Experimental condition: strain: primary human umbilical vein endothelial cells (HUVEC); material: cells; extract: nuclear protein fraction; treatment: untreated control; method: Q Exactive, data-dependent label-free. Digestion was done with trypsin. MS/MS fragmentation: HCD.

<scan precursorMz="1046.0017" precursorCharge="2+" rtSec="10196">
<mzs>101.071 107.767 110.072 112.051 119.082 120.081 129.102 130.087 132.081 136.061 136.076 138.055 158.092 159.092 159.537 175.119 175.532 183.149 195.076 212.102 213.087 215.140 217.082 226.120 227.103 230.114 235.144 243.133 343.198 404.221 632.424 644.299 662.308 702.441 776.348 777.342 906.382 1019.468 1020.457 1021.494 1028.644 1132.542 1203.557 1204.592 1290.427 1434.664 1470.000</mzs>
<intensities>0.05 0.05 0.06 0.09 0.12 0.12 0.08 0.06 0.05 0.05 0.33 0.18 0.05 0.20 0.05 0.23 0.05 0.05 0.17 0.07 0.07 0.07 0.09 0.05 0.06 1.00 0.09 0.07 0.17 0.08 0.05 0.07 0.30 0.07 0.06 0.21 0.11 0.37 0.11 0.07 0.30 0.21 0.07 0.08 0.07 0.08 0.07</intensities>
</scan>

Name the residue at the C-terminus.
R = arginine.

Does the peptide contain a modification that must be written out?
Yes, the peptide bears deamidation on Q14.

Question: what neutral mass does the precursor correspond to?
2089.989 Da, obtained as 2 × (m/z − 1.00728).

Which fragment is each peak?
175.119 (y1); 404.221 (y3); 662.308 (y5); 777.342 (y6); 906.382 (y7); 1019.468 (y8); 1132.542 (y9); 230.114 (b2); 343.198 (b3); 158.092 (y1-NH3); 644.299 (y5-H2O); 212.102 (b2-H2O); 213.087 (b2-NH3); 215.140 (internal-LE-CO); 243.133 (internal-LE); 101.071 (immonium Q); 159.092 (immonium W)

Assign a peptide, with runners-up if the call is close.
1) TQLEWTEAILEDEQ[+0.9840]TQR | good
2) TQLEWTEAILEDEQTQ[+0.9840]R | speculative

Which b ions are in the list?
b2 and b3.

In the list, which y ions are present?
y1, y3, y5, y6, y7, y8 and y9.